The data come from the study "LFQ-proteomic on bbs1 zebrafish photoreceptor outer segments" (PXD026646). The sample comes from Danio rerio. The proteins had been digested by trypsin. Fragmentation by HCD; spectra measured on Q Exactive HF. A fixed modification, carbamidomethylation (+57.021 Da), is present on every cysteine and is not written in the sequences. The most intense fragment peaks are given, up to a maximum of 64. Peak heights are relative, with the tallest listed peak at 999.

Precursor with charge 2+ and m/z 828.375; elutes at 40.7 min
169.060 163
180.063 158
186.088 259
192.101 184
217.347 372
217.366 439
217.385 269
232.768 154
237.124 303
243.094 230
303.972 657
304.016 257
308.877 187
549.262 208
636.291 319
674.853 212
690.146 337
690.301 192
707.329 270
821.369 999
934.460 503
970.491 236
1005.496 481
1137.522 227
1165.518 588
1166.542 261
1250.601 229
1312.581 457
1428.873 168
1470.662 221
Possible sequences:
1) GQGTFCAINASSDATR: firm
Molecular formula: C66H106N22O26S | Theoretical neutral mass: 1654.7369 Da | Intensity explained: 49% | Protein match: 4-aminobutyrate aminotransferase, mitochondrial isoform X1 (abat, A0AC58IH31) | Position in protein: 435-450 | Organism: Danio rerio | Observed mass: 1654.735 Da | Order not shown by the fragments: G1-Q2, G3-T4, S12-R16
Peak assignments: 169.060 [b2-NH3], 186.088 [b2], 549.262 [y5], 636.291 [y6], 690.301 [y7-NH3], 707.329 [y7], 821.369 [y8], 934.460 [y9], 1005.496 [y10], 1165.518 [y11], 1312.581 [y12], 1470.662 [y14]